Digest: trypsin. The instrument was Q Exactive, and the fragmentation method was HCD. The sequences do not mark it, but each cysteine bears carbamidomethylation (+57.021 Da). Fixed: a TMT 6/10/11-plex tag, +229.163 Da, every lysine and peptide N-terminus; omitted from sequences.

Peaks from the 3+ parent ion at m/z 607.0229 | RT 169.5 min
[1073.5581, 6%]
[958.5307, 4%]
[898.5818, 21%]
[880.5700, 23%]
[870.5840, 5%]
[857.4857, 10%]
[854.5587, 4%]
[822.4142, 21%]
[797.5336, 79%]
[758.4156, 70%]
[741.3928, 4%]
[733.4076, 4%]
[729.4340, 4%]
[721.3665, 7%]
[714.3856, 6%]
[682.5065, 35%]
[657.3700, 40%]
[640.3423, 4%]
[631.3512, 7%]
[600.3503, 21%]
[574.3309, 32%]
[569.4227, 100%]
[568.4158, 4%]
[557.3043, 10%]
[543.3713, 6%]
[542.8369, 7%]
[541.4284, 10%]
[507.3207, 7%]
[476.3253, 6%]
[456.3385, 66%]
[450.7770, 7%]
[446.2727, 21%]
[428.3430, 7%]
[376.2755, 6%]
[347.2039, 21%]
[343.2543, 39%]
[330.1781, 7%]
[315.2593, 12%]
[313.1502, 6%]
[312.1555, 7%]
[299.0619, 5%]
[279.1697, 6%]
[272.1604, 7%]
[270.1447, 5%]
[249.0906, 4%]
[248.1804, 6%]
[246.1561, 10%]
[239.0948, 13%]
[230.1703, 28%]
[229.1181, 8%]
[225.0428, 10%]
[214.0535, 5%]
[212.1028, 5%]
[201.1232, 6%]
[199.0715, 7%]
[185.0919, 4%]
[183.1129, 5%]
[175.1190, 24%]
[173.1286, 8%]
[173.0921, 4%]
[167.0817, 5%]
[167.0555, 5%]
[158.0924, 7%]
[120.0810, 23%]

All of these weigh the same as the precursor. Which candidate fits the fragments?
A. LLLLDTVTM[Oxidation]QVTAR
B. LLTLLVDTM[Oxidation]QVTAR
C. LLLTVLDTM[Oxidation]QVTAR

Option A: LLLLDTVTM[Oxidation]QVTAR. How many b and y ions match? 13 for A, 9 for B and 10 for C.

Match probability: 0.99
Annotated peaks:
| m/z | ion |
|---|---|
| 175.1190 | y1 +R |
| 246.1561 | y2 +A |
| 347.2039 | y3 +T |
| 446.2727 | y4 +V |
| 574.3309 | y5 +Q |
| 721.3665 | y6 +M[Oxidation] |
| 822.4142 | y7 +T |
| 343.2543 | b1 +L |
| 456.3385 | b2 +L |
| 569.4227 | b3 +L |
| 682.5065 | b4 +L |
| 797.5336 | b5 +D |
| 898.5818 | b6 +T |
| 158.0924 | y1-NH3 |
| 330.1781 | y3-NH3 |
| 557.3043 | y5-NH3 |
| 657.3700 | y6-CH4SO |
| 758.4156 | y7-CH4SO |
| 857.4857 | y8-CH4SO |
| 958.5307 | y9-CH4SO |
| 1073.5581 | y10-CH4SO |
| 880.5700 | b6-H2O |
| 315.2593 | a1 |
| 428.3430 | a2 |
| 541.4284 | a3 |
| 870.5840 | a6 |
| 173.0921 | int(TA) |
| 173.1286 | int(TV-CO) |
| 183.1129 | int(TV-H2O) |
| 201.1232 | int(TV) |
| 229.1181 | int(LD) |
| 249.0906 | int(TM[Oxidation]) |
| 272.1604 | int(VTA) |
| 230.1703 | tag ion |